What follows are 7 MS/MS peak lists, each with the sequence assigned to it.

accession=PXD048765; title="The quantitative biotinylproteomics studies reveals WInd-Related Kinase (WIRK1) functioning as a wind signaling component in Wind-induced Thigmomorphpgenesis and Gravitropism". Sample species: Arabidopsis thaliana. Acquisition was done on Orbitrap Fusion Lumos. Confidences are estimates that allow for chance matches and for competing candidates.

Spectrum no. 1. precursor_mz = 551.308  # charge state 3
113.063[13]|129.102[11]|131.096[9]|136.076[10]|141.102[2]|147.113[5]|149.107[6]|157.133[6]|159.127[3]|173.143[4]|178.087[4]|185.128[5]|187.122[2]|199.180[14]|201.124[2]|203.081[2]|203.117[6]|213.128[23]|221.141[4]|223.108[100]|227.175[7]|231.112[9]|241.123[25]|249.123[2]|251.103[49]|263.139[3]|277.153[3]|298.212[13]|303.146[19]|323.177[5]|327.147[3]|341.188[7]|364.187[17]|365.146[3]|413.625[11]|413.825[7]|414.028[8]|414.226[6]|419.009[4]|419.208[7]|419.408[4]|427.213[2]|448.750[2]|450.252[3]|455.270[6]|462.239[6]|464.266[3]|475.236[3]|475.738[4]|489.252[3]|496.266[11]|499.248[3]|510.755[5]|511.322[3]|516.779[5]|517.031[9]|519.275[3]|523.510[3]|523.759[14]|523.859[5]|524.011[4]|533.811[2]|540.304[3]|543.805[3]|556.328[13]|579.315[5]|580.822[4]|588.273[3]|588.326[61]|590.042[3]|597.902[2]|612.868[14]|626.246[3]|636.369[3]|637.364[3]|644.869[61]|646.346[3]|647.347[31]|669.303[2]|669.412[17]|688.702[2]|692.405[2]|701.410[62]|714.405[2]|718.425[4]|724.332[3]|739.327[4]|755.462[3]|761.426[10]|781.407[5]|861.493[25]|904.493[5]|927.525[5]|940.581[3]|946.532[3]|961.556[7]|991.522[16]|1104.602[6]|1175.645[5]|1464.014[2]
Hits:
1. SYLIAISGEKKPAM(+15.99)K (very strong)
Monoisotopic mass: 1650.9015 Da; Backbone bonds with an ion: 9 of 14
Interpreted peaks:
129.102	y1-H2O
136.076	Y immonium
147.113	y1
157.133	IA-CO internal
185.128	IA internal
199.180	LI-CO internal
201.124	IS internal
223.108	a2
227.175	LI internal
251.103	b2
277.153	YL internal
298.212	LIA internal
364.187	b3
462.239	y4
464.266	y9-CH4SO²⁺
496.266	y9²⁺
543.805	y10-H2O²⁺
556.328	y11-CH4SO²⁺
579.315	y11-H2O²⁺
588.326	y11²⁺
612.868	y12-CH4SO²⁺
644.869	y12²⁺
669.412	y13-CH4SO²⁺
692.405	y13-H2O²⁺
701.410	y13²⁺
718.425	y6
904.493	y8
927.525	y9-CH4SO
991.522	y9
1104.602	y10
1175.645	y11

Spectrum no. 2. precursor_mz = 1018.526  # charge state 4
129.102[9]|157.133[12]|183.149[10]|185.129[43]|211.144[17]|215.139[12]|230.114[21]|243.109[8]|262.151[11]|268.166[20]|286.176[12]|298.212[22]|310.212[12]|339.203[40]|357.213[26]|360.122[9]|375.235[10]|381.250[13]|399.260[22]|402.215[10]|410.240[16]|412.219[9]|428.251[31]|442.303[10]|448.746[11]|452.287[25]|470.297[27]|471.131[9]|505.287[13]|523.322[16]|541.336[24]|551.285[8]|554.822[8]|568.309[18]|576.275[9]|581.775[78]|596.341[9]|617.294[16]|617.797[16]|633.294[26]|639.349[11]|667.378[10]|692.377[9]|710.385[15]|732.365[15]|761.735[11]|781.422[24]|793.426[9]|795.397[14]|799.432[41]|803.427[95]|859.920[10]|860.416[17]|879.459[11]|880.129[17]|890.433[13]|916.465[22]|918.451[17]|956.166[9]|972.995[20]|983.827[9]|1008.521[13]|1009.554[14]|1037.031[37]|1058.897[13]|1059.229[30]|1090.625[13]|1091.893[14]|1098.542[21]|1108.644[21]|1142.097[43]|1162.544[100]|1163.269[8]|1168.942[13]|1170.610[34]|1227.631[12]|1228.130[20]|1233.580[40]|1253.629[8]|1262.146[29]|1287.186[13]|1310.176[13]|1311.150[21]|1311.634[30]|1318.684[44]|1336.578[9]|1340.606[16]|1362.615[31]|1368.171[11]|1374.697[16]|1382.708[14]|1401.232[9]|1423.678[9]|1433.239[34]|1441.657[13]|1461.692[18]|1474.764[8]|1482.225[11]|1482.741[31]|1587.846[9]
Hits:
1. LALTAAGSNPLVTQLS(+79.97)NGPLGALLEKVEAPM(+15.99)DPTTELSR (very strong)
Monoisotopic mass: 4070.0647 Da; Backbone bonds with an ion: 24 of 38
Interpreted peaks:
157.133	a2
183.149	PL-CO internal
185.129	b2
211.144	PL internal
215.139	LT internal
230.114	TQ internal
262.151	y2
268.166	GPL internal
286.176	ALT internal
298.212	b3
310.212	PLV internal
339.203	PLGA internal
357.213	EKV internal
360.122	PM(+15.99)D internal
375.235	y3
381.250	b4-H2O
399.260	b4
402.215	y7²⁺
412.219	SNPL internal
428.251	KVEA internal
442.303	a5
452.287	b5-H2O
470.297	b5
523.322	b6-H2O
541.336	b6
581.775	y10²⁺
617.294	y11²⁺
617.797	y11²⁺ isotope
667.378	b8-H2O
761.735	y21³⁺
781.422	b9-H2O
795.397	y14²⁺
799.432	b9
803.427	y7
859.920	y15²⁺
860.416	y15²⁺ isotope
879.459	b10-NH3
916.465	y16²⁺
918.451	y8
972.995	y17²⁺
1008.521	y18²⁺
1037.031	y19²⁺
1090.625	b12-H2O
1098.542	y10-CH4SO
1108.644	b12
1142.097	y21²⁺
1162.544	y10
1170.610	y22²⁺
1227.631	y23²⁺
1228.130	y23²⁺ isotope
1233.580	y11
1262.146	y24-H3PO4²⁺
1318.684	y25-H3PO4²⁺
1362.615	y12
1382.708	y26-H3PO4²⁺
1433.239	y27-H3PO4²⁺
1461.692	y13
1482.225	y27²⁺
1482.741	y27²⁺ isotope
1587.846	y30-H3PO4²⁺

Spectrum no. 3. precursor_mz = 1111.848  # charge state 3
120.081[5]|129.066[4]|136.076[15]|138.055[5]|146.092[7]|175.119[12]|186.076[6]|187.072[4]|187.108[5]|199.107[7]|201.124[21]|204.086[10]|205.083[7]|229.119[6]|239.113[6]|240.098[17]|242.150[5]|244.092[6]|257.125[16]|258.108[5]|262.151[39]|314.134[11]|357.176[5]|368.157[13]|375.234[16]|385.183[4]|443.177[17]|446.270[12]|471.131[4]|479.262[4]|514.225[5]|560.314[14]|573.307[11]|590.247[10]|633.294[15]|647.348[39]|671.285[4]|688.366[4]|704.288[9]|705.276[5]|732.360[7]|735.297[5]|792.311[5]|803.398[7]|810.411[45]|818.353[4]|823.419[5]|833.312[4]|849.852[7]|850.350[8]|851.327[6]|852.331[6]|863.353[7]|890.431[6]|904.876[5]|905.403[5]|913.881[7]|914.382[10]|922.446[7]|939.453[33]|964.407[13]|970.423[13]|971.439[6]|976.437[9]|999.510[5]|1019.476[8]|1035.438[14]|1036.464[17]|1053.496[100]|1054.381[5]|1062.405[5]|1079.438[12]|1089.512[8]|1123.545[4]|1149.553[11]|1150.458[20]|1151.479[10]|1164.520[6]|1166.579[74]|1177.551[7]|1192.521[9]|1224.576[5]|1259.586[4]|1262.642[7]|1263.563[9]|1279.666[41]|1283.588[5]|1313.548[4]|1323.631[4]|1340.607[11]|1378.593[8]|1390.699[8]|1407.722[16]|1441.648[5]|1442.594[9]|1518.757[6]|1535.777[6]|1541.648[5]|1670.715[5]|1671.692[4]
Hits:
1. DIPTDEFNM(+15.99)LADYEQQQLLNEYSNALSR (very strong)
Monoisotopic mass: 3332.5143 Da; Backbone bonds with an ion: 21 of 27
Interpreted peaks:
120.081	F immonium
136.076	Y immonium
175.119	y1
187.072	AD internal
199.107	PT internal
201.124	a2
229.119	b2
240.098	EQ-H2O internal
242.150	QL internal
244.092	NE internal
257.125	QQ internal
258.108	EQ internal
262.151	y2
314.134	PTD internal
357.176	LNE internal
375.234	y3
385.183	QQQ internal
443.177	PTDE internal
446.270	y4
514.225	EQQQ internal
560.314	y5
590.247	PTDEF internal
647.348	y6
671.285	b6
704.288	PTDEFN internal
810.411	y7
818.353	b7
823.419	y14-H2O²⁺
914.382	b8-H2O
939.453	y8
1036.464	y9-NH3
1053.496	y9
1062.405	b9-NH3
1079.438	b9
1149.553	y10-NH3
1164.520	a10
1166.579	y10
1192.521	b10
1262.642	y11-NH3
1263.563	b11
1279.666	y11
1378.593	b12
1390.699	y12-NH3
1407.722	y12
1518.757	y13-NH3
1535.777	y13
1541.648	b13

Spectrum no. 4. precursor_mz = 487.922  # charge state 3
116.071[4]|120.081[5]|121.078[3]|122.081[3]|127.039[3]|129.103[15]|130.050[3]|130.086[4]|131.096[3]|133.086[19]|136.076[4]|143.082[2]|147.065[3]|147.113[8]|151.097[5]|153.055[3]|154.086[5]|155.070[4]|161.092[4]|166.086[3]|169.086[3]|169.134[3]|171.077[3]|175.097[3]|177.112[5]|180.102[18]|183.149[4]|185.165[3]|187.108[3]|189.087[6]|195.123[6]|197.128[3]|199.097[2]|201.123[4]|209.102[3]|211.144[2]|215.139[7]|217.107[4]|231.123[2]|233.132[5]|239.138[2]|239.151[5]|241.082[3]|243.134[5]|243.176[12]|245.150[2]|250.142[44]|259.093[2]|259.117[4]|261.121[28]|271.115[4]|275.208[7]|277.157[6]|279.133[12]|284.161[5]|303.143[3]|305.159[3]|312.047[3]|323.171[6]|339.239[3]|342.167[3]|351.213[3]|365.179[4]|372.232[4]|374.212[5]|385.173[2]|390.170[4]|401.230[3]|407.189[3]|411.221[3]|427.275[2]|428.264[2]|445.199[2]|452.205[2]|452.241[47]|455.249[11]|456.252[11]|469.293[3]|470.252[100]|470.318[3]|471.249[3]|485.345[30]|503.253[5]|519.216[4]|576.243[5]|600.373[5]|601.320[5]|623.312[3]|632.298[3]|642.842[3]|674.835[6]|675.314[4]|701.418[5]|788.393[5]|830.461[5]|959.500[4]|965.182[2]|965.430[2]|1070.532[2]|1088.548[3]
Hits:
1. IM(+15.99)LEEETDPLKK (very strong)
Monoisotopic mass: 1460.7432 Da; Backbone bonds with an ion: 10 of 11
Interpreted peaks:
129.103	y1-H2O
130.086	y1-NH3
147.113	y1
197.128	b2-CH4SO
233.132	a2
243.176	y4²⁺
275.208	y2
339.239	PLK internal
351.213	y6²⁺
374.212	b3
390.170	M(+15.99)LE internal
471.249	y8-H2O²⁺
485.345	y4
503.253	b4
519.216	M(+15.99)LEE internal
600.373	y5
601.320	y10²⁺
632.298	b5
642.842	y11-CH4SO²⁺
674.835	y11²⁺
701.418	y6
830.461	y7
959.500	y8
1070.532	y9-H2O
1088.548	y9

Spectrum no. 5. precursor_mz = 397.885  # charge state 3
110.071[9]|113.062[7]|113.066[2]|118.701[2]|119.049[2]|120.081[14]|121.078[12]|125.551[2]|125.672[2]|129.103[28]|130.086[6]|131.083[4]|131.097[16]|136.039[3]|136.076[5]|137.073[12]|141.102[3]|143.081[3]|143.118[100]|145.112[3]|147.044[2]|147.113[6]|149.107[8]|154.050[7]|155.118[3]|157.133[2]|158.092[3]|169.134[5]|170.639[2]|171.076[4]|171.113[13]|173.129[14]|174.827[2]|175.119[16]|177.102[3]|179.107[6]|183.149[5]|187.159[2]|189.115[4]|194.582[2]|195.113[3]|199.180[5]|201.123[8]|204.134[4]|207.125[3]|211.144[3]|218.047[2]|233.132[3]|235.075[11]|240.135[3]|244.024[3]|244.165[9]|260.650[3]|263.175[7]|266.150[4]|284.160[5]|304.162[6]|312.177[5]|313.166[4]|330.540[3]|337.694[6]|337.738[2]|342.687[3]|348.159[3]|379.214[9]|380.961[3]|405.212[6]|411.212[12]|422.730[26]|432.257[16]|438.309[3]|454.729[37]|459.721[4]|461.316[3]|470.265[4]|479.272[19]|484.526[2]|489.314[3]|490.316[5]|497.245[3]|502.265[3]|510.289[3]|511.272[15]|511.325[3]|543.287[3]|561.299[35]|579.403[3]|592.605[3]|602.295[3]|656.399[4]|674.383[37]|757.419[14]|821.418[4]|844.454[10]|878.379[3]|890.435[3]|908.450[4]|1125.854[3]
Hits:
1. GLLSM(+15.99)IEKER (very strong)
Monoisotopic mass: 1190.6329 Da; Backbone bonds with an ion: 8 of 9
Interpreted peaks:
143.118	a2
158.092	y1-NH3
171.113	b2
173.129	LS-CO internal
175.119	y1
201.123	LS internal
235.075	SM(+15.99) internal
304.162	y2
337.694	y5²⁺
348.159	LSM(+15.99) internal
379.214	y6-CH4SO²⁺
411.212	y6²⁺
422.730	y7-CH4SO²⁺
432.257	y3
454.729	y7²⁺
479.272	y8-CH4SO²⁺
502.265	y8-H2O²⁺
511.272	y8²⁺
543.287	y4-H2O
561.299	y4
674.383	y5
757.419	y6-CH4SO
821.418	y6
844.454	y7-CH4SO
890.435	y7-H2O
908.450	y7

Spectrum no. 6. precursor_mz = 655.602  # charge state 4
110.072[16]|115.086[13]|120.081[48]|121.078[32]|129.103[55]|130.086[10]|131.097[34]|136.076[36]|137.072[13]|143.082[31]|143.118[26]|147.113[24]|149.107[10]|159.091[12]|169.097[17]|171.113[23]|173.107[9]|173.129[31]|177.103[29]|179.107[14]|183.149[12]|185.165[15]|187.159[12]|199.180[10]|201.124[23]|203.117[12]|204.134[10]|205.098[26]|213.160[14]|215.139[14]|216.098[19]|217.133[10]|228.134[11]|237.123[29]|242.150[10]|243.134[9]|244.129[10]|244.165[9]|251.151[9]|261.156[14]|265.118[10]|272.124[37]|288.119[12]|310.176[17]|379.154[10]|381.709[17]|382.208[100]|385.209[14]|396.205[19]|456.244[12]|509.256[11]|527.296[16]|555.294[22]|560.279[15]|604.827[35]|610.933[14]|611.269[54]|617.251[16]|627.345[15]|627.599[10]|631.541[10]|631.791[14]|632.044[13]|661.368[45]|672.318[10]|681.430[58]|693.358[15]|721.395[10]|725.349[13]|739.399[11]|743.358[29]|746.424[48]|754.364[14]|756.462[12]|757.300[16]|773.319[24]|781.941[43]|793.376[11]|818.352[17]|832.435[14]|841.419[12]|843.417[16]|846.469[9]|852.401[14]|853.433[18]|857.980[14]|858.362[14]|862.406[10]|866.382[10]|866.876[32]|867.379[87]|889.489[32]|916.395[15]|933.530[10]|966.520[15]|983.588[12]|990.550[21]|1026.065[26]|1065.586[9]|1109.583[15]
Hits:
1. AAELASEAVSQAGILVSM(+15.99)GHPPLLNK (very strong)
Monoisotopic mass: 2618.3738 Da; Backbone bonds with an ion: 16 of 25
Interpreted peaks:
110.072	H immonium
115.086	a2
129.103	y1-H2O
130.086	y1-NH3
143.082	b2
147.113	y1
242.150	AGI internal
244.129	a3
244.165	y4²⁺
261.156	y2
272.124	b3
288.119	ASE internal
385.209	b4
456.244	b5
555.294	y10²⁺
604.827	y11²⁺
661.368	y12²⁺
672.318	b7
681.430	y6
725.349	b8-H2O
743.358	b8
746.424	y14²⁺
781.941	y15²⁺
889.489	y17²⁺
1109.583	y10

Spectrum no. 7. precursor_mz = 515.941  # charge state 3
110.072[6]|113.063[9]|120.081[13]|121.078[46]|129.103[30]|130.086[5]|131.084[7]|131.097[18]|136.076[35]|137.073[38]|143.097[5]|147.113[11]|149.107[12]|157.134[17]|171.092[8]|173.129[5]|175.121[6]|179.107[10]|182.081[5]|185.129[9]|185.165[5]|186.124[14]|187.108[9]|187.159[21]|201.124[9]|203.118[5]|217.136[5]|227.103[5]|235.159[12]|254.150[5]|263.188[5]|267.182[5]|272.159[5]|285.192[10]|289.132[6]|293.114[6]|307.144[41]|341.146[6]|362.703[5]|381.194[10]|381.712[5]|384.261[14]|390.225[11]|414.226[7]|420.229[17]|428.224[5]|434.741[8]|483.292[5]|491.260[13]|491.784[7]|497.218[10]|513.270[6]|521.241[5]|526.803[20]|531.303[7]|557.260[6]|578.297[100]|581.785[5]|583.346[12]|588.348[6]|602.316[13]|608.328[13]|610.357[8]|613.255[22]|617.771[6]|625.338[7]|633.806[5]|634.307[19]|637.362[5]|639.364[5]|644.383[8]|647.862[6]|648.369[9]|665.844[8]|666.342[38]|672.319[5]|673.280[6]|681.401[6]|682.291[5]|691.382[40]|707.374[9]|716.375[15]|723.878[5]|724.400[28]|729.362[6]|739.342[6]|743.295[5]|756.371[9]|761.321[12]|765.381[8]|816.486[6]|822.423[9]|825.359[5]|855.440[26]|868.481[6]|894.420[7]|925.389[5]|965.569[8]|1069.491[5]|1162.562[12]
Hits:
1. VGKVPENMLSAIC(+57.02)K (very strong)
Monoisotopic mass: 1544.8055 Da; Backbone bonds with an ion: 11 of 13
Interpreted peaks:
129.103	a2
130.086	y1-NH3
147.113	y1
254.150	LSA-H2O internal
267.182	b3-H2O
272.159	LSA internal
285.192	b3
289.132	y2-H2O
307.144	y2
341.146	PEN internal
362.703	b7²⁺
384.261	b4
420.229	y3
428.224	b8²⁺
491.260	y4
578.297	y5
581.785	y10²⁺
610.357	b6
691.382	y6
707.374	b7-NH3
723.878	y13²⁺
724.400	b7
822.423	y7
855.440	b8
1162.562	y10